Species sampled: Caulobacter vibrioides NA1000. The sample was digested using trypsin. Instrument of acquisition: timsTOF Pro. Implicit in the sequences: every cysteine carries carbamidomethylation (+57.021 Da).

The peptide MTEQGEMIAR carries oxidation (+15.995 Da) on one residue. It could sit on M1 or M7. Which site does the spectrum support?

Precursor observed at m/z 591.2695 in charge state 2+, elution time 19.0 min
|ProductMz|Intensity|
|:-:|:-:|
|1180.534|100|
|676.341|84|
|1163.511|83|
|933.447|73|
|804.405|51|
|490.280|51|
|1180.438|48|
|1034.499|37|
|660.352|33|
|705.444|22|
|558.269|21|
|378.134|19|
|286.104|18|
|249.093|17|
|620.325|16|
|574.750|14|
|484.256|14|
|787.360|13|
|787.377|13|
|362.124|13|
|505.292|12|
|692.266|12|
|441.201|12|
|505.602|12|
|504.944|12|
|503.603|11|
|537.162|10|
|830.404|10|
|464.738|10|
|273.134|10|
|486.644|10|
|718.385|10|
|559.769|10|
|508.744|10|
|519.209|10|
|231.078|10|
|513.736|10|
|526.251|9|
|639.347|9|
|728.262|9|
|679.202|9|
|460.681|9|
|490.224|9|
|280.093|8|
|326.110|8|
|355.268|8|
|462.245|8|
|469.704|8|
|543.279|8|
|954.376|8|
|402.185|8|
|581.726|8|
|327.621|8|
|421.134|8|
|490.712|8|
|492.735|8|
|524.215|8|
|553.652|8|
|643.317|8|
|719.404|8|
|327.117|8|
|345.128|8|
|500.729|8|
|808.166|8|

When tested against y_6 at 676.341, y_7 at 804.405 and y_8 at 933.447, the placement at M1 holds and the placement at M7 does not. Localized to M1: M[Oxidation]TEQGEMIAR.

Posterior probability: 99%
Peak labels: 490.28 y_4, 676.34 y_6, 804.41 y_7, 933.45 y_8, 1034.50 y_9, 249.09 b_2, 378.13 b_3, 692.27 b_6, 787.38 y_7-NH3, 508.74 y_9-H2O++, 231.08 b_2-H2O